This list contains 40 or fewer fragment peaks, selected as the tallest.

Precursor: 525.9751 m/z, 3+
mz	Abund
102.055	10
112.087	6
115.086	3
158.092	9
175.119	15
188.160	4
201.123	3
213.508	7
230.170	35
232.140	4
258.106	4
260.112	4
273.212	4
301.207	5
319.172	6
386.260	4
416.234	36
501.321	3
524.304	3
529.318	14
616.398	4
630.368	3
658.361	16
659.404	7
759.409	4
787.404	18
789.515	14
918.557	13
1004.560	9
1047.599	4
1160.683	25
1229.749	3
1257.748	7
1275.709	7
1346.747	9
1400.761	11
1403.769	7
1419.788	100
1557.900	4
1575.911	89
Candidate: [TMT6plex]-ADIEEIK[TMT6plex]SGR (very high)
Modifications: a TMT 6/10/11-plex tag on the N-terminus and a TMT 6/10/11-plex tag on K7 | Formula: C62[13C]8H120N16[15N]2O22 | Monoisotopic mass: 1574.9034 Da | Precursor error: +0.1 ppm | Matched intensity: 69% | Bonds covered: 8 of 9 | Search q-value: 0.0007 | Protein match: Nucleobindin-2 (NUCB2, P80303) | Protein positions: 78-87 | Taxon: Homo sapiens | Neutral mass: 1574.903 Da | Residues whose order the peaks leave open: I6-K7
Marked peaks:
| m/z | ion |
|---|---|
| 102.055 | imm. E |
| 112.087 | imm. R-NH3 |
| 158.092 | y1-NH3 |
| 175.119 | y1 |
| 230.170 | tag ion |
| 232.140 | y2 |
| 273.212 | a1 |
| 301.207 | b1 |
| 319.172 | y3 |
| 386.260 | y5-H2O++ |
| 416.234 | b2 |
| 501.321 | a3 |
| 524.304 | y7++ |
| 529.318 | b3 |
| 630.368 | a4 |
| 658.361 | b4 |
| 659.404 | y4-NH3 |
| 759.409 | a5 |
| 787.404 | b5 |
| 789.515 | y5 |
| 918.557 | y6 |
| 1047.599 | y7 |
| 1160.683 | y8 |
| 1229.749 | a7 |
| 1257.748 | b7 |
| 1275.709 | y9 |
| 1575.911 | precursor |

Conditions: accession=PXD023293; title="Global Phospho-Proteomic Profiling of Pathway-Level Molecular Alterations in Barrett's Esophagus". Organism of origin: Homo sapiens. The sample: material: esophageal biopsy; multiplexed: Barrett's esophagus, paired adjacent normal and non-Barrett's control biopsies. Proteins were subjected to digestion with trypsin. The instrument in this experiment was Q Exactive HF-X. These are deconvoluted peaks, so an ion of higher charge, the precursor included, can appear at its 1+ m/z.